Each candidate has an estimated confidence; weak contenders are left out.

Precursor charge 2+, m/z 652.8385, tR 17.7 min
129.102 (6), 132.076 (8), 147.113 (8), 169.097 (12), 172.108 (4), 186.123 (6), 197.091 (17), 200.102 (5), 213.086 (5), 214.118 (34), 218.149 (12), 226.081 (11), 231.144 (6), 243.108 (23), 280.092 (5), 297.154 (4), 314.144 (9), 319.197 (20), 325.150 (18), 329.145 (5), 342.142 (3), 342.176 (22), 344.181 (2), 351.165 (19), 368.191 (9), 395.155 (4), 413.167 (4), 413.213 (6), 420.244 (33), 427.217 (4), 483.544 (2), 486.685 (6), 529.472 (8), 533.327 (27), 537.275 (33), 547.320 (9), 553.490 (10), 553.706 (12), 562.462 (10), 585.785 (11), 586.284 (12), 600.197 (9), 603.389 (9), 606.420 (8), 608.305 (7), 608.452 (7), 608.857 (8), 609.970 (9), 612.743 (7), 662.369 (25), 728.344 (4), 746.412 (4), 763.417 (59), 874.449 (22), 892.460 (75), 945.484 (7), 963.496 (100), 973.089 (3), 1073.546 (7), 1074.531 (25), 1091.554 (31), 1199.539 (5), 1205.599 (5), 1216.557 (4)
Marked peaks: y1+ (147.113); y2+ (218.149); y3+ (319.197); y4+ (420.244); y5+ (533.327); y6+ (662.369); y7+ (763.417); y8+ (892.460); y9+ (963.496); y10+ (1091.554); y11+ (1205.599); b2+ (214.118); b3+ (342.176); b4+ (413.213); y1-H2O+ (129.102); y8-H2O+ (874.449); y9-H2O+ (945.484); y10-H2O+ (1073.546); y10-NH3+ (1074.531); y10-H2O++ (537.275); b2-NH3+ (197.091); b3-NH3+ (325.150); a2+ (186.123); internal QA-CO (172.108); internal QA (200.102); internal NQ (243.108); internal NQA (314.144); internal QAE (329.145); internal TEL (344.181)
Rank 1: VNQAETELTTAK
Match probability: 0.99
Lower-ranked matches: none
Calculated monoisotopic mass: 1303.6620 Da | Mass error: +0.4 ppm | Explained intensity: 71% | Bond coverage: 11 of 11

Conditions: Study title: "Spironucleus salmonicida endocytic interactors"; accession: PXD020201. Organism of origin: Spironucleus salmonicida. Protease: trypsin. Acquisition instrument: Orbitrap Fusion Lumos.